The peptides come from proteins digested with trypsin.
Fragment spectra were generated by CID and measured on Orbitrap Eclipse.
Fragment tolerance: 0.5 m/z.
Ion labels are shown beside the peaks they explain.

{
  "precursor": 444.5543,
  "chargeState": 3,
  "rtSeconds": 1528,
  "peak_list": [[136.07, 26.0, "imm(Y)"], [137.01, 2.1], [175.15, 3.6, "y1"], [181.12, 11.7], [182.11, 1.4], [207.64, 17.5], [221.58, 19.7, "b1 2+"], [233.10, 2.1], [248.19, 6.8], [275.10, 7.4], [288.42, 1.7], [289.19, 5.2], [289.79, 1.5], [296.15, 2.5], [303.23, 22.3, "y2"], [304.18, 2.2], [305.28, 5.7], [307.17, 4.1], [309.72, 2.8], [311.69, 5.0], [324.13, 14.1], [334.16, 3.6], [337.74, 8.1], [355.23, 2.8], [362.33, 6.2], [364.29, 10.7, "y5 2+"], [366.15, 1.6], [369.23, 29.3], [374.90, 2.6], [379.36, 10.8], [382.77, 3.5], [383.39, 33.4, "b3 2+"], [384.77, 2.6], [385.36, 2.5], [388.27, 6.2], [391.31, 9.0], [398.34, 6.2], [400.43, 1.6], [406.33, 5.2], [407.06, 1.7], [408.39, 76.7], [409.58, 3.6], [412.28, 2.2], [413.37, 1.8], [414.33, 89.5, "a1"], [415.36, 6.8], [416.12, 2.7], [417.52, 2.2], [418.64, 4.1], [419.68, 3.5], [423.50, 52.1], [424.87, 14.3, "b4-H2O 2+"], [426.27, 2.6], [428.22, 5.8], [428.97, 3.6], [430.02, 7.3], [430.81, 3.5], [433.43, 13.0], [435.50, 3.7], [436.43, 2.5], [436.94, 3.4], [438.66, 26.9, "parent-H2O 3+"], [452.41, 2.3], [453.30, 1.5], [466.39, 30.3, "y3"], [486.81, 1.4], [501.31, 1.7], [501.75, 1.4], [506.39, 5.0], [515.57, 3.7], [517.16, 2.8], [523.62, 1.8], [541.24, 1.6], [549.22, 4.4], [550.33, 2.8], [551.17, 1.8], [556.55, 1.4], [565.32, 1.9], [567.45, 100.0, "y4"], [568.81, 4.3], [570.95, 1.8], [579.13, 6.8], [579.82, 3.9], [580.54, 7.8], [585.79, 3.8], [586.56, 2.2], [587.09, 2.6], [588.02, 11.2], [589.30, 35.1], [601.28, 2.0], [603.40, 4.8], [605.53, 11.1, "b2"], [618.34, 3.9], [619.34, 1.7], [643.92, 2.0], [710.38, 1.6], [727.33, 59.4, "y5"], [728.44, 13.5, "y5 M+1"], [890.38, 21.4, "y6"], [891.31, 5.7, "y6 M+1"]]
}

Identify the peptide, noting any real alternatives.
{"[TMTpro]-HYC[Carbamidomethyl]TYQR": 0.99}

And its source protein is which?
Rho GTPase-activating protein 26 (Arhgap26, Q6ZQ82), residues 287 to 293.

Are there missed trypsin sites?
Missed sites: 0.

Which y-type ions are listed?
y1, y2, y3, y4, y5 and y6.

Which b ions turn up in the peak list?
b1, b2 and b3.